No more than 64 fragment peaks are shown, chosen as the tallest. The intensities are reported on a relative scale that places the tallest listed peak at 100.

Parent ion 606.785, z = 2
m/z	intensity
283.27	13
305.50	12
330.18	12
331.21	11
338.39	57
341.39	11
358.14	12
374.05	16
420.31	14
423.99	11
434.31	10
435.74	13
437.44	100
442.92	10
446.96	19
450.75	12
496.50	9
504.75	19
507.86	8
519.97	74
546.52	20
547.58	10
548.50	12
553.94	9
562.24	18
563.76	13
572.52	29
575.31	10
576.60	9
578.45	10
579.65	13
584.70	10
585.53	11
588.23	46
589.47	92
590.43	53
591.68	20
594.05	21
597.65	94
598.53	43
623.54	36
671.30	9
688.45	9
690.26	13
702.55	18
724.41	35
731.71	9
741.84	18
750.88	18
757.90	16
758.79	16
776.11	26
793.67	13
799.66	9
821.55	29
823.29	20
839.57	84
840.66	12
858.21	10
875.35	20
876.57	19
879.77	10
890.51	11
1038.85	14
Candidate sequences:
#1 SSAQDTWVYR (99%)
Mods: none | Formula: C53H77N15O18 | Bond coverage: 6 of 9 | Measured neutral mass: 1211.555 Da
Peak assignments: y2 (338.39), y6++ or y3-NH3 (420.31), y3 (437.44), y8++ (519.97), parent-H2O++ (597.65), y4 (623.54), y5 (724.41), y6 (839.57), y6 M+1 (840.66), b8 (875.35), y8 or b9 (1038.85)

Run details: Sample organism: Verticillium longisporum. Conditions of this sample: strain: Vl43; material: culture supernatant (exoproteome); medium: simulated xylem medium; time: 4 days in test medium after 4 days pre-culture. Protease for the digest: trypsin. MS instrument: LTQ Orbitrap Velos | fragmentation: CID. The fragment scans are low resolution (about ±0.5 m/z).